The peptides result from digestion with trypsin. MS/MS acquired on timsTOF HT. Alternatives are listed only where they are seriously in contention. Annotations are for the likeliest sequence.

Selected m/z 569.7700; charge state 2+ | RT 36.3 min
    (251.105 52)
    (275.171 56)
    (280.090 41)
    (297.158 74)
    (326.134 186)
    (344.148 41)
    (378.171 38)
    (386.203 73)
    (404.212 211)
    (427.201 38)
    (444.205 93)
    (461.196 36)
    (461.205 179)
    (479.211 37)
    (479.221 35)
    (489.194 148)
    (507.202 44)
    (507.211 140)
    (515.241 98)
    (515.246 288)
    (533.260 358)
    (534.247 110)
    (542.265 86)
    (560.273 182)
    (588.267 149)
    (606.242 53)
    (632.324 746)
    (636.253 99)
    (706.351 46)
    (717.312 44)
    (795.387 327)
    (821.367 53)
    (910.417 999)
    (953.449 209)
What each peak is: 275.171 -> y3+; 326.134 -> b3-H2O+; 344.148 -> b3+; 386.203 -> y4-H2O+; 404.212 -> y4+; 479.211 -> a4+; 489.194 -> b4-H2O+; 507.211 -> b4+; 515.246 -> y5-H2O+; 533.260 -> y5+; 588.267 -> b5-H2O+; 632.324 -> y6+; 717.312 -> b6-H2O+; 795.387 -> y7+; 910.417 -> y8+
Candidate: EVDYVEEGKA (almost certain, 99%)
Modifications: none; Formula: C49H75N11O20; Precursor mass error: +5.7 ppm; Share of listed intensity explained: 71%; Bond coverage: 6 of 9; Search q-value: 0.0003; Precursor neutral mass: 1137.525 Da